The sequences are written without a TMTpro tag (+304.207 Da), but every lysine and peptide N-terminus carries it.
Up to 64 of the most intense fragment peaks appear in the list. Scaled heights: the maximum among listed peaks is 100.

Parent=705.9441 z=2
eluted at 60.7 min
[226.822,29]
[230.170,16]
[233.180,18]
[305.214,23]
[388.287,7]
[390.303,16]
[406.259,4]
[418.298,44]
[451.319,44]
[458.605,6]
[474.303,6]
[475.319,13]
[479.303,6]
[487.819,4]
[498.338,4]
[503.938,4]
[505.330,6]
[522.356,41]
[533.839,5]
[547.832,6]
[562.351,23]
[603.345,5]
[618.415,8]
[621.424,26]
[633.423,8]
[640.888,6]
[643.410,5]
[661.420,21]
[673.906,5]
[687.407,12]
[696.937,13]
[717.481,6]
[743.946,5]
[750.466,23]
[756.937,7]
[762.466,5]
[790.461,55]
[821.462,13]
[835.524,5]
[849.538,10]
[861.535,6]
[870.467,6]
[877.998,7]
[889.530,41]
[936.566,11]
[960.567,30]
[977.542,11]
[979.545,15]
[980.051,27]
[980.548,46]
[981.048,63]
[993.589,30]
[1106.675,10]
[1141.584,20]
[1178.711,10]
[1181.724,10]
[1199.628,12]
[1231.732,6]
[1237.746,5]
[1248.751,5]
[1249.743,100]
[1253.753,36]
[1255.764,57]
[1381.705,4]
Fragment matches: intact tag at 305.214, a1+ at 390.303, b1+ at 418.298, y1+ at 451.319, b2+ at 475.319, y2-NH3+ at 505.330, y2+ at 522.356, b3+ at 562.351, y3+ at 621.424, a4+ at 633.423, b4-H2O+ at 643.410, b4+ at 661.420, prec-H2O++ at 696.937, y4+ at 750.466, a5+ at 762.466, b5+ at 790.461, y5+ at 849.538, a6+ at 861.535, b6+ at 889.530, y6+ at 936.566, b7+ at 960.567, y7+ at 993.589
Plausible peptides:
* LGSVEVAK - 99%
Mods: only the fixed ones | Chemical formula: C51[13C]14H113N11[15N]4O18 | Calculated mass: 1409.8739 Da | Backbone bonds with an ion: 7 of 7 | Protein's organism: Bdellovibrio bacteriovorus | Measured neutral mass: 1409.874 Da
Apparently also in the isolation window: SILVTRPSPAGEELVSR (3+), giving y4+ at 474.303, y5+ at 603.345, b3+ at 618.415, b4+ at 717.481, y11+ at 1141.584, b9+ at 1255.764

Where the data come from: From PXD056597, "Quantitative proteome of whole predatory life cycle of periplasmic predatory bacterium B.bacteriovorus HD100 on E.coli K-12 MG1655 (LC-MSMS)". Species of origin: Bdellovibrio bacteriovorus HD100. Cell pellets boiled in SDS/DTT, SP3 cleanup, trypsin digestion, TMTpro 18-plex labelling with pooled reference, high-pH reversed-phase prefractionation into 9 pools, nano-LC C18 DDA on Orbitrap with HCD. Conditions of this sample: strain: HD100 and K-12 MG1655; material: cell pellet; genotype: wild type; medium: Ca/HEPES buffer. Protease for the digest: trypsin. Acquisition instrument: Orbitrap Fusion Lumos.